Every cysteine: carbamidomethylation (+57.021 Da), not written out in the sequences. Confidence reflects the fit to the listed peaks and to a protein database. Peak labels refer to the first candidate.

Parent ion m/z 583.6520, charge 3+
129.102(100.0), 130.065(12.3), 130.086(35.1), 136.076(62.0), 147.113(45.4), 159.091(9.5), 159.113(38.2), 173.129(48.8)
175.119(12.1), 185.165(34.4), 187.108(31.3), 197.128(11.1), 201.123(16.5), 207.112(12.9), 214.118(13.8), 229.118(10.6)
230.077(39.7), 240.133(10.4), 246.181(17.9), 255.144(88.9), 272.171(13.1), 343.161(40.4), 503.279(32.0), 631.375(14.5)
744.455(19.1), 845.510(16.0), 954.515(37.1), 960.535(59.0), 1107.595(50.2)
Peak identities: y1 at 147.113; y2 at 246.181; y5 at 503.279; y6 at 631.375; y7 at 744.455; y8 at 845.510; y9 at 960.535; y10 at 1107.595; b2 at 187.108; y1-H2O at 129.102; y1-NH3 at 130.086; a2 at 159.113; int LDN at 343.161
Proposed peptide: VSLDNLFDTLKAGEVK
Est. probability: 0.99
Also possible: nothing close
Modifications: none; Mass error: -0.8 ppm; Explained intensity: 54%; Species: Streptococcus mutans; Observed mass: 1747.934 Da

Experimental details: The sample is from Streptococcus mutans serotype C. Sample details: material: cytoplasmic membrane; medium: Terleckyj defined medium; genotype: srtA deletion. The proteins had been digested by trypsin. Recorded on Q Exactive HF.